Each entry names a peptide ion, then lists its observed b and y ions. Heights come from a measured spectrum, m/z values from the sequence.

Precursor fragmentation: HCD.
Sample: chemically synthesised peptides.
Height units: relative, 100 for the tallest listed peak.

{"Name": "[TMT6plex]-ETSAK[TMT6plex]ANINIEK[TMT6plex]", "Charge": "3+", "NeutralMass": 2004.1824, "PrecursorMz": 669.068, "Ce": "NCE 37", "mz": [359.213, 376.276, 460.260, 488.297, 505.318, 523.816, 547.292, 580.837, 618.402, 637.379, 694.401, 732.445, 750.943, 773.472, 815.464, 823.996, 845.529, 959.572, 1030.609], "RelativeIntensity": [40, 70, 10, 30, 60, 30, 10, 100, 30, 50, 90, 50, 30, 10, 20, 30, 10, 10, 10], "annotation": ["b(1)", "y(1)", "b(2)", "b(5)^2", "y(2)", "b(6)^2", "b(3)", "b(7)^2", "y(3)", "b(8)^2", "b(9)^2", "y(4)", "b(10)^2", "y(10)^2", "b(11)^2", "y(11)^2", "y(5)", "y(6)", "y(7)"]}

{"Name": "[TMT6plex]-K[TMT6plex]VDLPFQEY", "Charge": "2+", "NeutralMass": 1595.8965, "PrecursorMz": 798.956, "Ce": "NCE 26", "mz": [182.081, 439.182, 457.807, 506.334, 579.868, 587.428, 643.897, 683.304, 708.419, 796.388, 801.523, 914.608, 1158.729, 1286.787], "RelativeIntensity": [4, 4, 14, 7, 17, 4, 60, 21, 100, 26, 48, 33, 12, 6], "annotation": ["y(1)", "y(3)", "b(4)^2", "b(5)^2", "b(6)^2", "b(1)", "b(7)^2", "y(5)", "b(8)^2", "y(6)", "b(3)", "b(4)", "b(6)", "b(7)"]}

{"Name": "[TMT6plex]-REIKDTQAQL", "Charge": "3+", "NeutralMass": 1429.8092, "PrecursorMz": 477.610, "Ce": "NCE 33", "mz": [132.102, 260.160, 378.750, 436.264, 486.787, 550.817, 586.335, 650.365], "RelativeIntensity": [16, 4, 13, 46, 30, 100, 62, 39], "annotation": ["y(1)", "y(2)", "b(4)^2", "b(5)^2", "b(6)^2", "b(7)^2", "b(8)^2", "b(9)^2"]}

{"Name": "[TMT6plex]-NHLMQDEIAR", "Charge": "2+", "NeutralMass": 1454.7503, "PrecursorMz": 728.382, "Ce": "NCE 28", "mz": [175.119, 344.213, 359.240, 481.272, 484.745, 488.283, 549.266, 594.356, 641.327, 725.397, 862.409, 968.482, 975.493, 1097.525, 1112.552], "RelativeIntensity": [72, 51, 29, 50, 18, 100, 60, 26, 18, 27, 34, 69, 29, 23, 31], "annotation": ["y(1)", "b(1)", "y(3)", "b(2)", "b(6)^2", "y(4)", "b(7)^2", "b(3)", "b(9)^2", "b(4)", "y(7)", "b(6)", "y(8)", "b(7)", "y(9)"]}

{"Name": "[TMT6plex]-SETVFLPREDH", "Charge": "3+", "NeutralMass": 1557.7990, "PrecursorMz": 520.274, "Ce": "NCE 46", "mz": [156.077, 271.104, 317.202, 327.154, 400.146, 446.245, 547.292, 646.361, 653.300, 766.384, 793.429, 906.513, 913.453], "RelativeIntensity": [58, 8, 20, 2, 4, 82, 100, 41, 23, 5, 8, 2, 5], "annotation": ["y(1)", "y(2)", "b(1)", "y(5)^2", "y(3)", "b(2)", "b(3)", "b(4)", "y(5)", "y(6)", "b(5)", "b(6)", "y(7)"]}

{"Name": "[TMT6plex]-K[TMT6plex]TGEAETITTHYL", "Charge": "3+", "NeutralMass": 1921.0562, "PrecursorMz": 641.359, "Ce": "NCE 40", "mz": [132.102, 294.218, 295.165, 344.742, 373.252, 432.224, 437.774, 473.292, 537.813, 587.428, 588.337, 644.879, 688.476, 695.403, 745.927, 874.540, 945.577, 1074.620, 1175.667, 1288.751], "RelativeIntensity": [1, 3, 6, 2, 2, 5, 21, 15, 74, 4, 100, 25, 1, 11, 2, 3, 2, 6, 4, 1], "annotation": ["y(1)", "b(1)^2", "y(2)", "b(2)^2", "b(3)^2", "y(3)", "b(4)^2", "b(5)^2", "b(6)^2", "b(1)", "b(7)^2", "b(8)^2", "b(2)", "b(9)^2", "b(10)^2", "b(4)", "b(5)", "b(6)", "b(7)", "b(8)"]}

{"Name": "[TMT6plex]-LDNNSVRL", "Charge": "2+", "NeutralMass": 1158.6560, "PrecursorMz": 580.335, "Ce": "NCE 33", "mz": [132.102, 288.203, 343.254, 387.271, 458.281, 474.303, 514.788, 572.324, 588.346, 686.367, 702.389, 773.399, 817.416, 872.468], "RelativeIntensity": [10, 8, 24, 10, 100, 5, 96, 58, 7, 23, 70, 36, 25, 22], "annotation": ["y(1)", "y(2)", "b(1)", "y(3)", "b(2)", "y(4)", "b(7)^2", "b(3)", "y(5)", "b(4)", "y(6)", "b(5)", "y(7)", "b(6)"]}

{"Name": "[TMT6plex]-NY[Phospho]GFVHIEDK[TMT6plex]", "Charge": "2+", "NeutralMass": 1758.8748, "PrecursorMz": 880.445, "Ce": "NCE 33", "mz": [344.213, 376.276, 491.303, 587.243, 620.345, 644.264, 733.429, 791.333, 870.488, 890.401, 969.557, 1027.460, 1140.544, 1173.646, 1269.587, 1384.614, 1416.676], "RelativeIntensity": [11, 100, 20, 6, 23, 6, 20, 14, 29, 22, 8, 14, 4, 6, 6, 19, 4], "annotation": ["b(1)", "y(1)", "y(2)", "b(2)", "y(3)", "b(3)", "y(4)", "b(4)", "y(5)", "b(5)", "y(6)", "b(6)", "b(7)", "y(8)", "b(8)", "b(9)", "y(9)"]}

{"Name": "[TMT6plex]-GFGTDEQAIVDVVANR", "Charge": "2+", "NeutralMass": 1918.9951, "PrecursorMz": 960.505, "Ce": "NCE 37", "mz": [175.119, 287.192, 289.162, 360.199, 434.260, 459.267, 491.282, 558.336, 592.329, 673.363, 707.356, 772.431, 836.399, 885.515, 956.552, 964.457, 1035.495, 1084.611, 1148.578, 1213.654, 1247.647, 1328.680, 1362.674, 1429.728, 1461.742, 1486.750, 1560.811, 1631.848, 1633.818, 1745.891], "RelativeIntensity": [31, 23, 6, 10, 16, 10, 11, 100, 10, 12, 54, 10, 18, 9, 10, 21, 36, 10, 15, 26, 5, 5, 22, 3, 4, 8, 2, 1, 4, 4], "annotation": ["y(1)", "b(1)", "y(2)", "y(3)", "b(2)", "y(4)", "b(3)", "y(5)", "b(4)", "y(6)", "b(5)", "y(7)", "b(6)", "y(8)", "y(9)", "b(7)", "b(8)", "y(10)", "b(9)", "y(11)", "b(10)", "y(12)", "b(11)", "y(13)", "b(12)", "y(14)", "b(13)", "b(14)", "y(15)", "b(15)"]}

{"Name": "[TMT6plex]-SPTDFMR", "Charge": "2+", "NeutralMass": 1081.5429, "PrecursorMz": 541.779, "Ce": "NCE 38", "mz": [175.119, 306.159, 317.202, 383.681, 453.228, 515.303, 568.255, 630.330, 669.302, 766.355, 777.398, 908.439], "RelativeIntensity": [84, 7, 51, 2, 100, 6, 3, 94, 2, 22, 24, 7], "annotation": ["y(1)", "y(2)", "b(1)", "y(6)^2", "y(3)", "b(3)", "y(4)", "b(4)", "y(5)", "y(6)", "b(5)", "b(6)"]}

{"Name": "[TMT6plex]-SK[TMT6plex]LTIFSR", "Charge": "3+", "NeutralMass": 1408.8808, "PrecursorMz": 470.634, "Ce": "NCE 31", "mz": [175.119, 262.151, 317.202, 337.734, 394.276, 409.219, 444.800, 501.342, 522.303, 547.350, 574.876, 618.392, 623.351, 736.435], "RelativeIntensity": [69, 6, 8, 18, 18, 9, 72, 100, 9, 11, 85, 69, 16, 12], "annotation": ["y(1)", "y(2)", "b(1)", "b(2)^2", "b(3)^2", "y(3)", "b(4)^2", "b(5)^2", "y(4)", "y(7)^2", "b(6)^2", "b(7)^2", "y(5)", "y(6)"]}

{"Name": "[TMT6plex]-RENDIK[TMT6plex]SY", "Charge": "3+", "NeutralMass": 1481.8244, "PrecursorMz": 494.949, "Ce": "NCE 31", "mz": [182.081, 258.161, 269.113, 315.182, 372.696, 429.238, 515.314, 607.867, 626.371, 739.455, 744.384, 854.482, 968.525], "RelativeIntensity": [11, 8, 21, 7, 100, 7, 8, 9, 40, 59, 11, 8, 7], "annotation": ["y(1)", "b(2)^2", "y(2)", "b(3)^2", "b(4)^2", "b(5)^2", "b(2)", "b(6)^2", "y(3)", "y(4)", "b(4)", "y(5)", "y(6)"]}